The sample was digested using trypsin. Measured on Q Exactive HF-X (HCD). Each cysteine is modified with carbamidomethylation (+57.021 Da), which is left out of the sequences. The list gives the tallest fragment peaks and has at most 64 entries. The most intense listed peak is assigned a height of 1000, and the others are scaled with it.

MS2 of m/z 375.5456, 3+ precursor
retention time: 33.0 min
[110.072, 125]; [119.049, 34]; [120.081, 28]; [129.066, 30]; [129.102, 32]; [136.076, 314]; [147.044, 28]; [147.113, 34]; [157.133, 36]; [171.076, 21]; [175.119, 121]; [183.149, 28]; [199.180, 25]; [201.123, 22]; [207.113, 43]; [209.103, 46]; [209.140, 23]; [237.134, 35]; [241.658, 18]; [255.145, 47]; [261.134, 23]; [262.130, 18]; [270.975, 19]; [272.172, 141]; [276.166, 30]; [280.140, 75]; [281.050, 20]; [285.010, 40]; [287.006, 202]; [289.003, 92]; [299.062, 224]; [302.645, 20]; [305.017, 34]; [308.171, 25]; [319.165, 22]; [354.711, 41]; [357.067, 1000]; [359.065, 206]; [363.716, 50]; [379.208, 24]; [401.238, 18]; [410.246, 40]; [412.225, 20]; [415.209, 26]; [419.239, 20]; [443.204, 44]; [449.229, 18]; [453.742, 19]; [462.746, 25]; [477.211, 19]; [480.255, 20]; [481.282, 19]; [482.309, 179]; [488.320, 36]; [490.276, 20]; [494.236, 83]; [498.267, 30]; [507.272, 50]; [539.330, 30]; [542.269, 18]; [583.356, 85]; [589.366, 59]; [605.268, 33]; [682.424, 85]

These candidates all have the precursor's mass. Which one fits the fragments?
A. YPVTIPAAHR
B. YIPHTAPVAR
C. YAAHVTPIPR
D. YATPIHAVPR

Selected: C, YAAHVTPIPR.

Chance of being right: 99%
Fragment ions:
175.119,y1
272.172,y2
482.309,y4
241.658,y4++
583.356,y5
682.424,y6
410.246,y7++
481.282,y9++
443.204,b4
542.269,b5
255.145,y2-NH3
401.238,y7-H2O++
207.113,a2
415.209,a4
280.140,int. AAH
308.171,int. AHV
379.208,int. AAHV
110.072,H immonium
136.076,Y immonium